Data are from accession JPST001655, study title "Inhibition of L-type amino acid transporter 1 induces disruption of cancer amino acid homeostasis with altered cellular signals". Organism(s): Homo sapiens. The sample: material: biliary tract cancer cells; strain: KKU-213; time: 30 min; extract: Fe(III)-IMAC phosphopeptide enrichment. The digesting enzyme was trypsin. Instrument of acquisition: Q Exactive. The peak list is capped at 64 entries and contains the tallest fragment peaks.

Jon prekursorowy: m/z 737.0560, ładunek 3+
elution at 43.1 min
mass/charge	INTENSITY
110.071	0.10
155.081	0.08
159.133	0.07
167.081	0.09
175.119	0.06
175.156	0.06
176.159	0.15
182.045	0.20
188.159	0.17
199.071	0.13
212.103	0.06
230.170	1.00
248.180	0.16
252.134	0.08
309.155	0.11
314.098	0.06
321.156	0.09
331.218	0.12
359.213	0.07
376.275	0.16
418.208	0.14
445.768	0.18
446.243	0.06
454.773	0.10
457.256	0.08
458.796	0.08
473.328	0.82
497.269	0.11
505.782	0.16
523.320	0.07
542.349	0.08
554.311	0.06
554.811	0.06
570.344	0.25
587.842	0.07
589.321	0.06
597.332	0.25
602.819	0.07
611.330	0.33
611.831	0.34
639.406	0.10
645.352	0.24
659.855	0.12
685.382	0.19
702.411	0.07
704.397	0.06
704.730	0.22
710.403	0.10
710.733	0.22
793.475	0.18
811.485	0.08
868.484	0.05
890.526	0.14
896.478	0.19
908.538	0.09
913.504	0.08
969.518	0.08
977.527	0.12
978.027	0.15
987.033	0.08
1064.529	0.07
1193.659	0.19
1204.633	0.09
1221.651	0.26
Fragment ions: 376.275 -> y1 +K(+229.16), 473.328 -> y2 +P, 331.218 -> b1 +(+229.16)-T, 702.411 -> b4 +QSR, 913.504 -> b7 +PGG, 457.256 -> b7 2+, 505.782 -> b8 2+ +P, 554.311 -> b9 2+ +P, 1221.651 -> b10 +N, 611.330 -> b10 2+, 659.855 -> b11 2+ +P, 542.349 -> y3-H3PO4, 639.406 -> y4-H3PO4, 793.475 -> y6-H3PO4, 890.526 -> y7-H3PO4, 445.768 -> y7-H3PO4 2+, 685.382 -> b4-NH3, 896.478 -> b7-NH3, 497.269 -> b8-NH3 2+, 1204.633 -> b10-NH3, 602.819 -> b10-NH3 2+, 1193.659 -> a10, 704.397 -> precursor-H3PO4 3+, 212.103 -> int. PGG, 252.134 -> int. GPP, 309.155 -> int. PPN, 230.170 -> tag ion, 554.811 -> b9 2+ 13C, 611.831 -> b10 2+ 13C
Likeliest peptide: (+229.16)-TQSRPGGPPNPPGPS(+79.97)PK(+229.16)
Chance of being right: 0.99
Close rivals: nothing close
Modifications: a TMT 6/10/11-plex tag on the N-terminus, phosphorylation on S15 and a TMT 6/10/11-plex tag on K17 | Molecular formula: C88[13C]8H156N25[15N]2O30P | Theoretical neutral mass: 2208.1458 Da | Cleavages seen: 9 of 16 | Source protein: Protein Wiz (WIZ, O95785) | Protein positions: 1092-1108 | Observed mass: 2208.146 Da | Residues whose order the peaks leave open: Q2-R4, P5-G7, P12-S15